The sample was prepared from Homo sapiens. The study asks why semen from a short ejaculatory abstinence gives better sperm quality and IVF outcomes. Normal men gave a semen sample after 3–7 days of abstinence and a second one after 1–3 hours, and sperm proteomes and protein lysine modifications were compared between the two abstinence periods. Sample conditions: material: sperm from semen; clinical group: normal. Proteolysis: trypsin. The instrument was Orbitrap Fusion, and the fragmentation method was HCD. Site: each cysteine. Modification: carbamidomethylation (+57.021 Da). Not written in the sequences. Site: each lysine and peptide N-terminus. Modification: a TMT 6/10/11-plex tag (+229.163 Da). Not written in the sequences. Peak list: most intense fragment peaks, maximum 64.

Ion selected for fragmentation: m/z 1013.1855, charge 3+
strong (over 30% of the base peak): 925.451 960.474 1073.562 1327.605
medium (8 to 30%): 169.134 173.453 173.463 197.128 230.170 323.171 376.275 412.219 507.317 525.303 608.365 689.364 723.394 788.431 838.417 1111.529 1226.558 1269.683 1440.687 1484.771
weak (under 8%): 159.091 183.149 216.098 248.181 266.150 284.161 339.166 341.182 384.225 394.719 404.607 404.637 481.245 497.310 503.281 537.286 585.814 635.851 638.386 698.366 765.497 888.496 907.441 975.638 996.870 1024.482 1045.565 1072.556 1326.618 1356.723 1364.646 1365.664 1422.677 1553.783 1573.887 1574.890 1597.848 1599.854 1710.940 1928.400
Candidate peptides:
- SWWVGDIPVSGALLTDWSDDTMK (prob. 99%)
Chemical formula: C133[13C]8H211N29[15N]2O41S; Theoretical neutral mass: 3036.5309 Da; From protein: Izumo sperm-egg fusion protein 4 (IZUMO4, Q1ZYL8); Position in protein: 40-62; Neutral mass: 3036.535 Da
Labelled peaks: 376.275 -> y1, 507.317 -> y2, 608.365 -> y3, 723.394 -> y4, 838.417 -> y5, 925.451 -> y6, 1111.529 -> y7, 1226.558 -> y8, 1327.605 -> y9, 1440.687 -> y10, 1553.783 -> y11, 503.281 -> b2, 689.364 -> b3, 788.431 -> b4, 960.474 -> b6, 1073.562 -> b7, 1269.683 -> b9, 1356.723 -> b10, 1484.771 -> b12, 1597.848 -> b13, 1710.940 -> b14, 907.441 -> y6-H2O, 1422.677 -> y10-H2O, 1045.565 -> a7, 169.134 -> internal-PV-CO, 197.128 -> internal-PV, 216.098 -> internal-SGA, 266.150 -> internal-PVS-H2O, 284.161 -> internal-PVS, 341.182 -> internal-PVSG, 412.219 -> internal-PVSGA, 525.303 -> internal-PVSGAL, 159.091 -> imm(W), 230.170 -> whole tag